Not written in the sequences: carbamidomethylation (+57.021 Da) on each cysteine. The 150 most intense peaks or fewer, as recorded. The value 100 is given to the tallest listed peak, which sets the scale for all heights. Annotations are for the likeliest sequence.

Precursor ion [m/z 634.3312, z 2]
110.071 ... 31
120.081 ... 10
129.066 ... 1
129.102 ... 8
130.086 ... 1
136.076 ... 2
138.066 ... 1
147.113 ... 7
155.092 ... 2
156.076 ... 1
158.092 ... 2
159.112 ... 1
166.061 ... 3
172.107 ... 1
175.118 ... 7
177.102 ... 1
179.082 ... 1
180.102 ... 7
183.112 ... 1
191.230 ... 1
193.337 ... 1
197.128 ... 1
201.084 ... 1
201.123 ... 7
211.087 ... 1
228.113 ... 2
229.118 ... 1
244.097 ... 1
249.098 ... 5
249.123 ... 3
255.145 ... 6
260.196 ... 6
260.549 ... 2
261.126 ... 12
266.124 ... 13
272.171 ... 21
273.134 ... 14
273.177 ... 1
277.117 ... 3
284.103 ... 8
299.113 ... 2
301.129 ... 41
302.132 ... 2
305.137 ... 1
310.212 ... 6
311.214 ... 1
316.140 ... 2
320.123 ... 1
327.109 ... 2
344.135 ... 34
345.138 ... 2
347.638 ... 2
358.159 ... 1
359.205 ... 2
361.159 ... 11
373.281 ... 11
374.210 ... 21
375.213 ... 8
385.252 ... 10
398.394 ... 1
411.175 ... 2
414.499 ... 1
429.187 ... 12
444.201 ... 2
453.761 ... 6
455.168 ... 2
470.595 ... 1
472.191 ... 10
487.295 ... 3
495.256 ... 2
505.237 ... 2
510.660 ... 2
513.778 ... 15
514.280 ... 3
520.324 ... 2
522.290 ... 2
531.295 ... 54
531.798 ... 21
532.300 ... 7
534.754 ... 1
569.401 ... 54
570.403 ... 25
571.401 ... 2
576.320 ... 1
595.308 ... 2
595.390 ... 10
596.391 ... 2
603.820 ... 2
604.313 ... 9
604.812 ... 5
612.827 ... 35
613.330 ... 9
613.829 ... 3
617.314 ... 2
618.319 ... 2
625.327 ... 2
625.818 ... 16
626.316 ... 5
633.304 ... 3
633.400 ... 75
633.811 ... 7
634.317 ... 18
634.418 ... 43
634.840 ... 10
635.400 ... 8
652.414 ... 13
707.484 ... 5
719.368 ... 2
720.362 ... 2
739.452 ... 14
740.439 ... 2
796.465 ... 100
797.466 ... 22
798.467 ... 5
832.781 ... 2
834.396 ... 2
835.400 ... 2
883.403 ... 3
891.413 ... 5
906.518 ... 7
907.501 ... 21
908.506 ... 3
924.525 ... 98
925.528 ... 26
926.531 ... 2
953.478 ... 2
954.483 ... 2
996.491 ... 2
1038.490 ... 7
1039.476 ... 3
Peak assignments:
110.071  imm(H)
136.076  imm(Y)
158.092  y1-17
175.118  y1
179.082  a1
255.145  y2-17
266.124  int. HQ
272.171  y2
273.177  y2 13C
316.140  a2
344.135  b2
345.138  b2 13C
385.252  y3
444.201  a3
453.761  y9-18^2+
455.168  b3-17
472.191  b3
522.290  y10-18^2+
531.295  y10^2+
531.798  y10^2+ 13C
532.300  y10^2+ 13C2
595.390  y5
596.391  y5 13C
625.327  precursor-18^2+
625.818  precursor-17^2+
626.316  precursor-17^2+ 13C
652.414  y6
796.465  y8
797.466  y8 13C
798.467  y8 13C2
883.403  b8
906.518  y9-18
907.501  y9-17
908.506  y9-17 13C
924.525  y9
925.528  y9 13C
926.531  y9 13C2
996.491  b9
Top hit: (carb)-YHQGSGPILPR
Confidence in the match: 99%
Precursor mass error: +0.7 ppm
Intensity explained: 47%
Bond coverage: 8 of 10
Source protein: Kallikrein-10 (KLK10, O43240)
Location: 121-131
Neutral mass: 1266.648 Da
Stretches of unproven order: G4-S5, P7-I8

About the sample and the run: Organism: Homo sapiens. Enzymatic digestion was performed using trypsin. Fragmented by HCD.